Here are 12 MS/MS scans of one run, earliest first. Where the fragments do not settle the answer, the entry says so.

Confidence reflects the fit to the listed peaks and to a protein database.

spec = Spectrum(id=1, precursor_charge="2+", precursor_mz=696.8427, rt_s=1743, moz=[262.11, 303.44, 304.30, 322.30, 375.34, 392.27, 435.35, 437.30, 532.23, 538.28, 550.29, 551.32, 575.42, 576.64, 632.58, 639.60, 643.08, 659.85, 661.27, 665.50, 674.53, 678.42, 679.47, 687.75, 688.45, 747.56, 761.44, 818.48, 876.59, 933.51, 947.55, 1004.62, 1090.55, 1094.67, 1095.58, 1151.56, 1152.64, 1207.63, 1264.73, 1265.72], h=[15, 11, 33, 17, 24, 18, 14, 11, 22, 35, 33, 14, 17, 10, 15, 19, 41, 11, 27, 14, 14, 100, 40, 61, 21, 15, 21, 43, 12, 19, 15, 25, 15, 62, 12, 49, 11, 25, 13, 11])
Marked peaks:
- 303.44: y2
- 747.56: y5
- 818.48: y6
- 933.51: y7
- 1004.62: y8
- 1151.56: y9
- 1264.73: y10
- 575.42: b5
- 1090.55: b9
- 687.75: precursor-H2O^2
- 1152.64: y9+i
- 1265.72: y10+i
Candidate: KLFADAE(cam)EEQR
ID confidence: 25%
Other possibilities: KLFADAEE(cam)EQR (25%); KLFADAEEE(cam)QR (25%)
The site of the modification is ambiguous.

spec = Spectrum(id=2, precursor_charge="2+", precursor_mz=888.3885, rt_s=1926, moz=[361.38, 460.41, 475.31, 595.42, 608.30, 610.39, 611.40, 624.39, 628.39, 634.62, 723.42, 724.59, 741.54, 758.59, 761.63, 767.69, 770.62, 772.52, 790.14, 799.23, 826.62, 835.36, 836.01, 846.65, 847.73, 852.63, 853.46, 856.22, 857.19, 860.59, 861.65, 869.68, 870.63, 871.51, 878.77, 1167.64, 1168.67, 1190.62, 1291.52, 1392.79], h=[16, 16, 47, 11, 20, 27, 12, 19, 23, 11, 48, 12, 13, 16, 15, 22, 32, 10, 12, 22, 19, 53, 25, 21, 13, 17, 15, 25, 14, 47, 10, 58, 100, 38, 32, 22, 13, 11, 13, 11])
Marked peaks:
- 608.30: y5
- 1190.62: y10
- 1291.52: y11
- 767.69: y13^2
- 1167.64: b10
- 1392.79: b12
- 770.62: b13^2
- 799.23: b14^2
- 758.59: y13-H2O^2
- 878.77: precursor-H2O^2
- 1168.67: b10+i
Candidate: IQLETSEQHTPQM(ox)GC(cam) at M+1
ID confidence: 95%
Other possibilities: -

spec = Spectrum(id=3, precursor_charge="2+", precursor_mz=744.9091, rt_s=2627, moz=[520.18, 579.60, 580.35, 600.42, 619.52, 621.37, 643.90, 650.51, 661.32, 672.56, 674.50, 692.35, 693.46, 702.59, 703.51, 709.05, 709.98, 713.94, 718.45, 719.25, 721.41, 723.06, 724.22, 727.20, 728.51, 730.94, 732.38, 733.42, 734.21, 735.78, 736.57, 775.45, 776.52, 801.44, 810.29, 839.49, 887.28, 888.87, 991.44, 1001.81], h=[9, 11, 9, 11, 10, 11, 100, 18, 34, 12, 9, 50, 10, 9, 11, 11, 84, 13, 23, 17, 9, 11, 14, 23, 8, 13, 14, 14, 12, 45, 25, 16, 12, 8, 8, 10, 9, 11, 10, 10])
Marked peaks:
- 775.45: y6
- 600.42: b5
- 810.29: b7
- 661.32: y5-NH3
- 735.78: precursor-H2O^2
Candidate: LLMEIIPEHHQK at M+1
ID confidence: 40%
Other possibilities: -

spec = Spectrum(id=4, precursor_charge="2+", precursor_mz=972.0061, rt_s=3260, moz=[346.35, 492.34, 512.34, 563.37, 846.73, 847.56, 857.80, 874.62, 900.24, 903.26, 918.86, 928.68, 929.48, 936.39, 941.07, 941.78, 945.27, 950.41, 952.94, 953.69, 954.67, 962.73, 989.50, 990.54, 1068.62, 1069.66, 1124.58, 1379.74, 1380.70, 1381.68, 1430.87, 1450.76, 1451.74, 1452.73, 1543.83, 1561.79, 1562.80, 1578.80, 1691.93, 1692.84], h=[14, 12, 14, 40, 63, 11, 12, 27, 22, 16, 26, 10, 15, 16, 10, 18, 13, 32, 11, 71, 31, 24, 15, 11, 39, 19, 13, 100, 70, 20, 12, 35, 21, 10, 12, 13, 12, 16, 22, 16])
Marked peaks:
- 512.34: y4
- 953.69: y8
- 1068.62: y9
- 1379.74: y12
- 1450.76: y13
- 1578.80: y14
- 1691.93: y15
- 846.73: y15^2
- 903.26: y16^2
- 492.34: b4
- 563.37: b5
- 874.62: b8
- 989.50: b9
- 1430.87: b13
- 1543.83: b14
- 1561.79: y14-NH3
- 346.35: b3-H2O
- 962.73: precursor-H2O^2
- 954.67: y8+i
- 990.54: b9+i
- 1069.66: y9+i
- 1380.70: y12+i
- 1451.74: y13+i
- 1562.80: y14-NH3+i
- 1692.84: y15+i
Candidate: HLLQAPVDDAQEILHSR at M+1
ID confidence: 90%
Other possibilities: -

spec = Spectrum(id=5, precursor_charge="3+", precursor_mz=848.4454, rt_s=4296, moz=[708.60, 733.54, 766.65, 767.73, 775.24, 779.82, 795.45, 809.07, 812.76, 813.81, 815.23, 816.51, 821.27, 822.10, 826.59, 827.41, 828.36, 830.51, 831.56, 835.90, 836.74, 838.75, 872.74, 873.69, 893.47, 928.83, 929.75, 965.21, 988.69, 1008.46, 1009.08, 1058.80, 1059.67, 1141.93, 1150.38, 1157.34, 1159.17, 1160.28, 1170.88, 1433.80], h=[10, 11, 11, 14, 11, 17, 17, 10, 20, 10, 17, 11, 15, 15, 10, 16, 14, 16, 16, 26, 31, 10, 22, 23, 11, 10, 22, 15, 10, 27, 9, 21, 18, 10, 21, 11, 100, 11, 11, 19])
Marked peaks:
- 929.75: y16^2
- 965.21: y17^2
- 1008.46: y18^2
- 1159.17: y21^2
- 779.82: b15^2
- 835.90: b16^2
Candidate: LISLTSALDDNKDGNINID(cam)DLVK
ID confidence: 15%
Other possibilities: LISLTSALDDNKDGNINIDD(cam)LVK (15%)
The site of the modification is ambiguous.

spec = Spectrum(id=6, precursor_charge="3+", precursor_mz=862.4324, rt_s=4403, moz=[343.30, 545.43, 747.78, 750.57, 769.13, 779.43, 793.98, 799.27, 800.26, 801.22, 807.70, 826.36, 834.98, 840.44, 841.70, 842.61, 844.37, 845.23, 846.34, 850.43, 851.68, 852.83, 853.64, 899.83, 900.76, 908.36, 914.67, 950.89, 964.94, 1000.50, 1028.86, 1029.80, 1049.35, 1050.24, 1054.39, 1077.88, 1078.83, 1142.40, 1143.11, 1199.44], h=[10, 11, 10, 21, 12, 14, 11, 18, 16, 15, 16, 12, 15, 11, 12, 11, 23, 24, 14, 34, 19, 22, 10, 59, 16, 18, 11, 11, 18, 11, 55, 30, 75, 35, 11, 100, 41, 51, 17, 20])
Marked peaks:
- 343.30: y3
- 545.43: y10^2
- 807.70: y14^2
- 899.83: y16^2
- 1000.50: y18^2
- 1049.35: y19^2
- 1077.88: y20^2
- 1142.40: y21^2
- 1028.86: b19^2
- 840.44: b9-H2O
- 1054.39: b11-H2O
- 844.37: b16-H2O^2
Candidate: DGEEGPTTALTFLYLPRPPADPAR at M+1
ID confidence: 30%
Other possibilities: -

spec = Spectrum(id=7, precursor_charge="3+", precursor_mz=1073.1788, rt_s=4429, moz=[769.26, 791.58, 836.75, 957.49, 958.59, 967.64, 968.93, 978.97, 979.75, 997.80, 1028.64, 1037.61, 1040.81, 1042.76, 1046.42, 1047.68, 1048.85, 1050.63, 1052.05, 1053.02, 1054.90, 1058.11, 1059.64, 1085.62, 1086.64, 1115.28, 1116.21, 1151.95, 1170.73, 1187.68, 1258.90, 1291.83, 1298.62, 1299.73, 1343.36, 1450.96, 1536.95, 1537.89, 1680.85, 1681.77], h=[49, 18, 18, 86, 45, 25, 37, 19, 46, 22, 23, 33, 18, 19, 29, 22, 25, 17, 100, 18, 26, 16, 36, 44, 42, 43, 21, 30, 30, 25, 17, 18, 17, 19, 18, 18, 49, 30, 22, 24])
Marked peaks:
- 967.64: y9
- 1536.95: y14
- 769.26: y14^2
- 1151.95: y21^2
- 1258.90: y23^2
- 791.58: b14^2
- 1680.85: b15
- 1450.96: b26^2
- 1050.63: y10-H2O
- 1040.81: y19-H2O^2
- 1537.89: y14+i
- 1681.77: b15+i
Candidate: MGEDMHTIGFGIYEVPEELTGQTNIHLGK at M+1
ID confidence: 30%
Other possibilities: MGEDMHTIGFGIYEVPEELTGQTN(deam)IHLGK (15%); MGEDMHTIGFGIYEVPEELTGQ(deam)TNIHLGK (5%)

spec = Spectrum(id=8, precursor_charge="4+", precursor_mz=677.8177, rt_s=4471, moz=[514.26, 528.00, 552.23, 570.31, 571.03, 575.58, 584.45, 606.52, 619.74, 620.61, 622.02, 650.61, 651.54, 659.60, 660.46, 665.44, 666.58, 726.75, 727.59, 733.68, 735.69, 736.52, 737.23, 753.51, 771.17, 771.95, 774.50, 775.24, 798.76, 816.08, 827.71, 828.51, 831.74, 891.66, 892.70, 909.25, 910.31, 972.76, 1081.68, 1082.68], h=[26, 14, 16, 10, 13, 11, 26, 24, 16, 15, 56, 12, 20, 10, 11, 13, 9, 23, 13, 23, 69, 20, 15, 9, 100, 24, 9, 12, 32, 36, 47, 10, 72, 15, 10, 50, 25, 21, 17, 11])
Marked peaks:
- 622.02: y9^2
- 735.69: y11^2
- 771.17: y12^2
- 827.71: y13^2
- 909.25: y14^2
- 528.00: b8^2
- 584.45: b9^2
- 619.74: b10^2
Candidate: VYTHNLYYLAQ(deam)VYQHMEMFEK
ID confidence: 50%
Other possibilities: VYTHNLYYLAQVYQ(deam)HMEMFEK (30%)
The site of the modification is ambiguous.

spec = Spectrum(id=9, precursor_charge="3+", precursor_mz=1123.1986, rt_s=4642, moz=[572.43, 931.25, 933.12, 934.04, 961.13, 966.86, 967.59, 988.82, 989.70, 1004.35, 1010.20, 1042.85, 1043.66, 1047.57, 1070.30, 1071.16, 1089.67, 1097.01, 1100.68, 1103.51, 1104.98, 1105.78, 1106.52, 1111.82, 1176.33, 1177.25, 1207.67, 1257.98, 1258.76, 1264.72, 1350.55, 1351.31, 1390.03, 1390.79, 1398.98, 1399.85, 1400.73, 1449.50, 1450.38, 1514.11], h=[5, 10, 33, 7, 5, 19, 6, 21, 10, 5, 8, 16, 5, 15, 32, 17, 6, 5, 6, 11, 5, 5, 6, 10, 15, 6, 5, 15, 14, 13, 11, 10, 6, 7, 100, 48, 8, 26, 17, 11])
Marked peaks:
- 931.25: y16^2
- 988.82: y17^2
- 1070.30: y18^2
- 1176.33: y20^2
- 1257.98: y21^2
- 1350.55: y23^2
- 1398.98: y24^2
- 933.12: y24^3
- 1449.50: y25^2
- 966.86: y25^3
- 1514.11: y26^2
- 1047.57: y27^3
- 572.43: b5
Candidate: DLLETPGQYLVYN(deam)GDLVEYDADHMAQLQR
ID confidence: 75%
Other possibilities: DLLETPGQYLVYNGDLVEYDADHMAQLQ(deam)R (5%); DLLETPGQYLVYNGDLVEYDADHMAQ(deam)LQR (5%)
The site of the modification is ambiguous.

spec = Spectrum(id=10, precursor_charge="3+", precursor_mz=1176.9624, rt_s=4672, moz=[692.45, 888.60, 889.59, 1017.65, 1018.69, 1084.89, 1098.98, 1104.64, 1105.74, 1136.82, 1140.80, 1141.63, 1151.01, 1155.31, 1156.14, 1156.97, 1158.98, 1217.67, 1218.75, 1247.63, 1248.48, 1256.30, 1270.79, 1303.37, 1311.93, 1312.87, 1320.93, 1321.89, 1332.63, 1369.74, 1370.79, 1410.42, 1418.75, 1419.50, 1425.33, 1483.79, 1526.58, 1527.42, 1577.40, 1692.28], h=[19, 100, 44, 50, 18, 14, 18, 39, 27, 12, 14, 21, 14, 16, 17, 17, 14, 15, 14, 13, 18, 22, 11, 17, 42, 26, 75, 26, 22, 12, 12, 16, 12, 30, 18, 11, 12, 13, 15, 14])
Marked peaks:
- 692.45: y6
- 888.60: y8
- 1017.65: y9
- 1104.64: y10
- 1217.67: y11
- 1332.63: y12
- 1270.79: b13
- 1369.74: b14
- 1256.30: b25^2
- 1320.93: b26^2
- 1418.75: b28^2
- 1526.58: b30^2
- 1311.93: b26-H2O^2
- 1098.98: b22^2 or y32-H2O^3
- 1156.14: b23^2 or y22-H2O^2
- 889.59: y8+i
- 1018.69: y9+i
- 1105.74: y10+i
- 1218.75: y11+i
- 1370.79: b14+i
Candidate: SEAIAKPVTSNTAVLTTGLDLLDLSEPVSQTQTK at M+1
ID confidence: 75%
Other possibilities: SEAIAKPVTSN(deam)TAVLTTGLDLLDLSEPVSQTQTK (10%)
Deamidation and a 13C precursor both add about 1 Da.

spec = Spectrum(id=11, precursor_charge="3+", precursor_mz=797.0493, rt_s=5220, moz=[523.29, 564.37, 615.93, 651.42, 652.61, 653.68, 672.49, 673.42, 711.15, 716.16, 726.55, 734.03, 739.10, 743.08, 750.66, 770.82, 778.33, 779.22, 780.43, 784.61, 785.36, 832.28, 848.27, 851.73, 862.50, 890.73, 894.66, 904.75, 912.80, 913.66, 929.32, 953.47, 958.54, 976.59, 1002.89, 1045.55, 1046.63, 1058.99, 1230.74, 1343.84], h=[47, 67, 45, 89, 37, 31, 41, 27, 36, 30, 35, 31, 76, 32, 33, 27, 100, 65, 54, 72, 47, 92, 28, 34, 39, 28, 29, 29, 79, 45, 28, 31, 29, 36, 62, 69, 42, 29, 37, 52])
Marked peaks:
- 564.37: y4
- 651.42: y5
- 958.54: y7
- 1045.55: y8
- 523.29: y8^2
- 711.15: y11^2
- 832.28: y13^2
- 1002.89: y17^2
- 726.55: b8
- 716.16: b14^2
- 894.66: b9-H2O
- 904.75: b17-H2O^2
- 652.61: y5+i
- 1046.63: y8+i
Candidate: ALSLGGQVWGN(deam)FLSC(cam)FSPEYR
ID confidence: 45%
Other possibilities: ALSLGGQVWGNFLSC(cam)FSPEYR at M+1 (30%)
Deamidation and a 13C precursor both add about 1 Da.

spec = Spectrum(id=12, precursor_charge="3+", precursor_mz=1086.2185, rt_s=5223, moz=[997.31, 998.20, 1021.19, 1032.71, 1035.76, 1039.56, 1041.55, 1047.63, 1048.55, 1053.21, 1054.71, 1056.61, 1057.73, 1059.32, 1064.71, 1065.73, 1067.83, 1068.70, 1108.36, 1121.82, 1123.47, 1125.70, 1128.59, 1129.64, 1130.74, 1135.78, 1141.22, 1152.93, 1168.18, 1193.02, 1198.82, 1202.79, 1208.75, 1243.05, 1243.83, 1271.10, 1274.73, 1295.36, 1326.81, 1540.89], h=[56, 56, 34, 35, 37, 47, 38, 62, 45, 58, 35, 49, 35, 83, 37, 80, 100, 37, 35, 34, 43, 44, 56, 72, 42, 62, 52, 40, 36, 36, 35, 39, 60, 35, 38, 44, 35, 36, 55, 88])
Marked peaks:
- 1039.56: y9
- 1059.32: b20^2
- 1540.89: b29^2
- 1326.81: b25^2 or b12
Candidate: VADLAIC(cam)NDQLIGVAFSQSNVSSYVVDLTR at M+2
ID confidence: 55%
Other possibilities: -

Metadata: The sample derives from Mus musculus. Recorded for this sample: run type: fraction series; material: brain; extract: whole proteome, in-gel tryptic digest; fraction: 6. Digestion was done with trypsin. MS/MS on LTQ Orbitrap, fragmentation by CID. The fragment scans are low resolution (about ±0.5 m/z).